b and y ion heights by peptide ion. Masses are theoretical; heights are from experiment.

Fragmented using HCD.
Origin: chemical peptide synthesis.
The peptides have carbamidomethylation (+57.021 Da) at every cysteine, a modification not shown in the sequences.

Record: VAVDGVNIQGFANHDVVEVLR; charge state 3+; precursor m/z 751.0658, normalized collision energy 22
(171.113 | 62) = b2
(175.119 | 6) = y1
(270.181 | 21) = b3
(385.208 | 18) = b4
(442.230 | 17) = b5
(540.793 | 4) = y9++
(541.298 | 7) = b6
(678.357 | 21) = y12++
(742.386 | 58) = y13++
(768.425 | 9) = b8
(798.928 | 17) = y14++
(855.950 | 80) = y15++
(868.442 | 5) = b17++
(905.484 | 19) = y16++
(933.995 | 54) = y17++
(991.508 | 100) = y18++
(1041.042 | 64) = y19++
(1076.561 | 12) = y20++

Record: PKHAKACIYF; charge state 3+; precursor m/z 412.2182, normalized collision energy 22
(166.086 | 74) = y1
(226.155 | 8) = b2
(281.677 | 1) = b5++
(329.150 | 11) = y2
(363.214 | 2) = b3
(397.211 | 9) = b7++
(434.251 | 5) = b4
(453.753 | 77) = b8++
(505.250 | 1) = y8++
(535.284 | 100) = b9++
(562.346 | 2) = b5
(569.297 | 1) = y9++
(633.383 | 1) = b6
(793.414 | 2) = b7
(906.498 | 2) = b8

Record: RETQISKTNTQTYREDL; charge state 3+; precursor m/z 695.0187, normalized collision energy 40
(132.102 | 9) = y1
(247.129 | 3) = y2
(258.132 | 3) = b4++
(286.151 | 10) = b2
(358.190 | 4) = b6++
(387.199 | 18) = b3
(472.762 | 15) = b8++
(515.257 | 100) = b4
(529.783 | 5) = b9++
(532.273 | 14) = y4
(628.341 | 53) = b5
(695.336 | 48) = y5
(715.373 | 62) = b6
(796.384 | 49) = y6
(843.468 | 36) = b7
(924.442 | 34) = y7
(944.516 | 5) = b8
(1025.490 | 35) = y8
(1058.559 | 3) = b9
(1139.533 | 25) = y9
(1240.580 | 21) = y10
(1368.675 | 3) = y11
(1455.707 | 3) = y12

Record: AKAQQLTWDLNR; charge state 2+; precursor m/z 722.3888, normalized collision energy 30
(175.119 | 13) = y1
(200.139 | 40) = b2
(271.176 | 14) = b3
(289.162 | 6) = y2
(399.235 | 11) = b4
(402.246 | 41) = y3
(517.273 | 22) = y4
(527.294 | 6) = b5
(578.311 | 8) = b10++
(640.378 | 10) = b6
(686.870 | 32) = y11++
(703.352 | 32) = y5
(741.425 | 5) = b7
(804.400 | 78) = y6
(917.484 | 65) = y7
(927.505 | 3) = b8
(1042.532 | 12) = b9
(1045.542 | 63) = y8
(1155.616 | 8) = b10
(1173.601 | 44) = y9
(1244.638 | 100) = y10
(1269.659 | 2) = b11

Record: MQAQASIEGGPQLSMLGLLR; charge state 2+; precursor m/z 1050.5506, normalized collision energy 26
(175.119 | 16) = y1
(260.106 | 24) = b2
(288.203 | 14) = y2
(331.143 | 19) = b3
(401.287 | 5) = y3
(458.309 | 32) = y4
(459.202 | 24) = b4
(530.239 | 33) = b5
(571.393 | 14) = y5
(617.271 | 14) = b6
(702.433 | 11) = y6
(730.355 | 17) = b7
(789.465 | 36) = y7
(821.453 | 4) = y16++
(859.398 | 24) = b8
(885.483 | 13) = y17++
(902.549 | 12) = y8
(916.419 | 10) = b9
(921.001 | 20) = y18++
(973.441 | 12) = b10
(985.030 | 2) = y19++
(1127.661 | 45) = y10
(1184.682 | 39) = y11
(1198.552 | 4) = b12
(1241.703 | 100) = y12
(1311.636 | 9) = b13
(1370.746 | 86) = y13
(1483.830 | 21) = y14
(1570.862 | 30) = y15
(1641.899 | 14) = y16
(1840.995 | 1) = y18

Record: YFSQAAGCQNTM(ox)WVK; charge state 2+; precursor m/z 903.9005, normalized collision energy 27
(147.113 | 17) = y1
(246.181 | 12) = y2
(311.139 | 36) = b2
(398.171 | 12) = b3
(432.261 | 15) = y3
(526.230 | 7) = b4
(570.252 | 1) = y9++
(579.296 | 10) = y4
(597.267 | 21) = b5
(605.771 | 4) = y10++
(641.289 | 7) = y11++
(668.304 | 9) = b6
(680.344 | 9) = y5
(705.319 | 6) = y12++
(725.325 | 2) = b7
(748.835 | 18) = y13++
(794.387 | 15) = y6
(822.369 | 2) = y14++
(885.356 | 5) = b8
(922.445 | 16) = y7
(1013.415 | 4) = b9
(1082.476 | 19) = y8
(1139.497 | 100) = y9
(1210.534 | 79) = y10
(1281.571 | 59) = y11
(1375.541 | 2) = b12
(1409.630 | 5) = y12
(1496.662 | 17) = y13
(1660.688 | 1) = b14

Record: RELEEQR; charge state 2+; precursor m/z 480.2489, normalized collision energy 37
(175.119 | 100) = y1
(286.151 | 22) = b2
(303.178 | 57) = y2
(399.235 | 17) = b3
(432.220 | 14) = y3
(528.278 | 35) = b4
(561.263 | 12) = y4
(657.320 | 47) = b5
(674.347 | 20) = y5
(785.379 | 12) = b6
(803.389 | 40) = y6

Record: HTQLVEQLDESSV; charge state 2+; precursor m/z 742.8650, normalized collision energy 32
(118.086 | 11) = y1
(205.118 | 50) = y2
(239.114 | 16) = b2
(292.150 | 15) = y3
(354.687 | 12) = b6++
(367.172 | 16) = b3
(418.717 | 15) = b7++
(421.193 | 3) = y4
(475.259 | 8) = b8++
(480.257 | 45) = b4
(532.772 | 4) = b9++
(536.220 | 3) = y5
(579.325 | 100) = b5
(640.810 | 1) = b11++
(649.304 | 3) = y6
(708.367 | 58) = b6
(836.426 | 85) = b7
(949.510 | 55) = b8
(1005.474 | 1) = y9
(1064.537 | 50) = b9
(1193.580 | 33) = b10
(1280.612 | 15) = b11

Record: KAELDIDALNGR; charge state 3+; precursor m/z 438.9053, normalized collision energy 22
(230.137 | 3) = y4++
(232.140 | 23) = y2
(265.656 | 9) = y5++
(323.169 | 5) = y6++
(346.183 | 97) = y3
(379.711 | 3) = y7++
(393.206 | 9) = b7++
(428.724 | 4) = b8++
(442.266 | 10) = b4
(459.267 | 54) = y4
(530.305 | 43) = y5
(557.293 | 100) = b5
(558.288 | 27) = y10++
(593.807 | 14) = y11++
(645.331 | 36) = y6
(670.377 | 37) = b6
(785.404 | 73) = b7
(856.441 | 63) = b8

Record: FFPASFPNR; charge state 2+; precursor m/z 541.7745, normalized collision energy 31
(175.119 | 3) = y1
(267.145 | 54) = y4++
(295.144 | 9) = b2
(386.215 | 19) = y3
(392.197 | 1) = b3
(394.706 | 97) = y7++
(468.240 | 3) = y8++
(533.283 | 10) = y4
(620.315 | 61) = y5
(691.352 | 41) = y6
(788.405 | 100) = y7
(935.473 | 1) = y8

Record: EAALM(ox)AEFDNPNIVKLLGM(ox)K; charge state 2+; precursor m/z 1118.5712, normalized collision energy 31
(147.113 | 21) = y1
(201.087 | 46) = b2
(272.124 | 100) = b3
(294.148 | 20) = y2
(351.170 | 98) = y3
(385.208 | 50) = b4
(464.254 | 63) = y4
(532.244 | 44) = b5
(577.338 | 48) = y5
(705.433 | 62) = y6
(732.323 | 30) = b7
(804.501 | 35) = y7
(1128.681 | 57) = y10
(1242.724 | 28) = y11
(1357.751 | 33) = y12
(1504.819 | 24) = y13
(1633.862 | 27) = y14

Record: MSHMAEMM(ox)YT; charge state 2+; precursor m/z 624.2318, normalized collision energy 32
(120.066 | 29) = y1
(219.080 | 3) = b2
(283.129 | 73) = y2
(344.133 | 4) = b6++
(356.139 | 48) = b3
(409.653 | 20) = b7++
(430.164 | 4) = y3
(483.171 | 21) = b8++
(487.179 | 26) = b4
(558.216 | 27) = b5
(687.259 | 78) = b6
(818.299 | 100) = b7
(965.335 | 95) = b8
(1128.398 | 5) = b9

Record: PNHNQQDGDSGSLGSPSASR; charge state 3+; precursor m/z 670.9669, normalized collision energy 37
(175.119 | 9) = y1
(212.103 | 3) = b2
(259.140 | 11) = y5++
(296.135 | 4) = b5++
(302.656 | 2) = y6++
(349.162 | 9) = b3
(360.165 | 2) = b6++
(417.678 | 8) = b7++
(420.220 | 11) = y4
(446.189 | 3) = b8++
(463.205 | 9) = b4
(503.702 | 10) = b9++
(517.273 | 47) = y5
(547.218 | 4) = b10++
(591.263 | 8) = b5
(604.305 | 20) = y6
(661.326 | 100) = y7
(719.322 | 6) = b6
(774.410 | 23) = y8
(834.349 | 6) = b7
(861.442 | 13) = y9
(891.370 | 3) = b8
(918.464 | 12) = y10
(1005.496 | 9) = y11
(1006.397 | 5) = b9
(1237.483 | 3) = b12

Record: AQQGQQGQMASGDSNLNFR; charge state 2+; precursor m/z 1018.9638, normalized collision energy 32
(175.119 | 18) = y1
(200.103 | 50) = b2
(322.187 | 12) = y2
(328.162 | 21) = b3
(385.183 | 18) = b4
(436.230 | 39) = y3
(549.314 | 16) = y4
(750.389 | 68) = y6
(922.438 | 66) = y8
(1009.470 | 100) = y9
(1080.507 | 84) = y10
(1211.547 | 82) = y11
(1396.627 | 92) = y13
(1709.766 | 13) = y16